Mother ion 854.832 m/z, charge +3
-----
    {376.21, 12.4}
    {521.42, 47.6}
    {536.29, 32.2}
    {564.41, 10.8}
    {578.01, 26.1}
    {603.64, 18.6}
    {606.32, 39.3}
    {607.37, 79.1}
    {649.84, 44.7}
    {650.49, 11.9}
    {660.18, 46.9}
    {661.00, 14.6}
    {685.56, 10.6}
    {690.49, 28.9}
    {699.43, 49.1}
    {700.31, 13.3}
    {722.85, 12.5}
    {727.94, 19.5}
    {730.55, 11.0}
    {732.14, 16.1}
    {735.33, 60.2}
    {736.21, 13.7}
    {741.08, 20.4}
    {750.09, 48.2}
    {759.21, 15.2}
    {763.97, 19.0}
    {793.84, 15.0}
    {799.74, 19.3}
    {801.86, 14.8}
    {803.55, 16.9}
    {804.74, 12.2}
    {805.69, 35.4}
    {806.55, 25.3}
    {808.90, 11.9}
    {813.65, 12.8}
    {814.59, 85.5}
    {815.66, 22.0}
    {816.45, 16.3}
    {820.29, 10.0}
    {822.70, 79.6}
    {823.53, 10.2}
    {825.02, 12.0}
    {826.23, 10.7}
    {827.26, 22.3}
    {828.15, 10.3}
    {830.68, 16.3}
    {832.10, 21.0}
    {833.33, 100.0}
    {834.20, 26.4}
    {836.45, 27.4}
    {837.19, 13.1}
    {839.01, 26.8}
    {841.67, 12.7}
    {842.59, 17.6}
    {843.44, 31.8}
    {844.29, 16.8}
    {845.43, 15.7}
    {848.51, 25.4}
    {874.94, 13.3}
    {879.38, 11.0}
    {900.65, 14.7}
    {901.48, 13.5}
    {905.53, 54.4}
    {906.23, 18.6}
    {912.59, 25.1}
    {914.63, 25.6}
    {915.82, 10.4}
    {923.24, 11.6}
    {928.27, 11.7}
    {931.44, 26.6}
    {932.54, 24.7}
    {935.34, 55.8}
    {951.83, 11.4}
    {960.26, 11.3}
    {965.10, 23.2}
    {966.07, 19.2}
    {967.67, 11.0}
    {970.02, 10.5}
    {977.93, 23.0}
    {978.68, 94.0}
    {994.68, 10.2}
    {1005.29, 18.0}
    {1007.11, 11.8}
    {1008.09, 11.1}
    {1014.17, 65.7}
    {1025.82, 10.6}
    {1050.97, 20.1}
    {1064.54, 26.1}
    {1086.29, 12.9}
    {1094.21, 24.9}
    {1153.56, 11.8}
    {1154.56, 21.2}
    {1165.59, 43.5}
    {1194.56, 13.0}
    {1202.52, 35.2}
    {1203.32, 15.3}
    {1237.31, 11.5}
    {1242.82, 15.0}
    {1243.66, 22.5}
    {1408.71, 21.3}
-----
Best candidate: (tmt)-LK(tmt)VNQIGSVTESLQAC(cam)K(tmt)
Confidence: low
Other contenders: (tmt)-LK(tmt)VNQIGSVTESIQAC(cam)K(tmt), low
I/L variants: identical fragment masses.
Observed mass: 2561.474 Da
Peak annotations (best match):
mz,ion
376.21,y1+
536.29,y2+
607.37,y3+
735.33,y4+
848.51,y5+
935.34,y6+
1064.54,y7+
1165.59,y8+
1408.71,y11+
521.42,b5++
578.01,b6++
606.32,b7++
649.84,b8++
699.43,b9++
750.09,b10++
814.59,b11++
914.63,b13++
978.68,b14++
1014.17,b15++
1094.21,b16++
805.69,b11-H2O++
905.53,b13-H2O++
741.08,b10-H2O++ or y16+++
736.21,y4+ iso1

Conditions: The sample is from Rattus norvegicus. Recorded for this sample: strain: Han Wistar (RjHan:WI); time: 12 weeks on diet; diet: CDAA and CSAA animals mixed in one TMT plex. The proteins underwent trypsin digestion. Setup: Orbitrap Fusion Lumos, CID. Fragment m/z values are accurate only to about 0.5.